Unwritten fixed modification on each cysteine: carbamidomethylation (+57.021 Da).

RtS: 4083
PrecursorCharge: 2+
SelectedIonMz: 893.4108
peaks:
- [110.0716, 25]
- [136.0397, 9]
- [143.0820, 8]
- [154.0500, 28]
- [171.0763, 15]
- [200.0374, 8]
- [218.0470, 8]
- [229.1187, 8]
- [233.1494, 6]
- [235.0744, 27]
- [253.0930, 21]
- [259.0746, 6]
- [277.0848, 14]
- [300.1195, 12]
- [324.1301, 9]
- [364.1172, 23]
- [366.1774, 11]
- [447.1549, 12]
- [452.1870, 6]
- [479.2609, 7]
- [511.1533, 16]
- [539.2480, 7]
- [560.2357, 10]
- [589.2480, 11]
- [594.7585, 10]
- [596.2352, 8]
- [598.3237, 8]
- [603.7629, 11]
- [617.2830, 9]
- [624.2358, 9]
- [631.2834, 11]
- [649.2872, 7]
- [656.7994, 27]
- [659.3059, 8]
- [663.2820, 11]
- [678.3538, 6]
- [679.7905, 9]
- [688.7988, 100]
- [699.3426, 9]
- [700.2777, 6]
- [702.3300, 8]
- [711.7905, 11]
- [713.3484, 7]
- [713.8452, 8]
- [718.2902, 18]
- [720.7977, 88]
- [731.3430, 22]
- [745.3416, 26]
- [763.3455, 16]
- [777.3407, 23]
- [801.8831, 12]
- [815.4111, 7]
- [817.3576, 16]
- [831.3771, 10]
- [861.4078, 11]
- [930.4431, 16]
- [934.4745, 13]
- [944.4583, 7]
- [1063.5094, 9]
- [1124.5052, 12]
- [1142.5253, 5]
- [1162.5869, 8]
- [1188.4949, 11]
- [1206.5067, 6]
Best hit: SM[+15.9949]EM[+15.9949]LVEHQAHDILT - 99%
Error: -0.2 ppm; Matched intensity: 44%; From protein: 26S proteasome non-ATPase regulatory subunit 13 (PSMD13, Q9UNM6); Organism: Homo sapiens; Neutral mass: 1784.807 Da; Order not fixed by the main ion series: S1-M2, H8-A10, L14-T15
Explained peaks: imm(H) = 110.0716 | b2-CH4SO = 171.0763 | y2 = 233.1494 | b2 = 235.0744 | b3-CH4SO = 300.1195 | internal-AHD = 324.1301 | b3 = 364.1172 | internal-VEH = 366.1774 | b4-CH4SO = 447.1549 | internal-QAHD = 452.1870 | internal-LVEH = 479.2609 | b4 = 511.1533 | b5-CH4SO = 560.2357 | b10²⁺ = 594.7585 | y5 = 598.3237 | b5 = 624.2358 | b6-CH4SO = 659.3059 | b11²⁺ = 663.2820 | b12-H2O²⁺ = 711.7905 | b12²⁺ = 720.7977 | b13²⁺ = 777.3407 | precursor-CH4SO²⁺ = 861.4078 | y8 = 934.4745 | y9 = 1063.5094 | b10-CH4SO = 1124.5052 | y10 = 1162.5869 | b10 = 1188.4949

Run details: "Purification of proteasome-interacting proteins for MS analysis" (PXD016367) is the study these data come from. The analysed material came from Homo sapiens. Sample details: strain: HCT116; material: cells; genotype: PSMD6-EGFP-3xFLAG knock-in (homozygous); treatment: formaldehyde cross-linking 0.2%; extract: anti-FLAG pull-down, FLAG peptide elution. Proteins were cut into peptides with trypsin. Peptides were fragmented with HCD and the spectra were recorded on Q Exactive.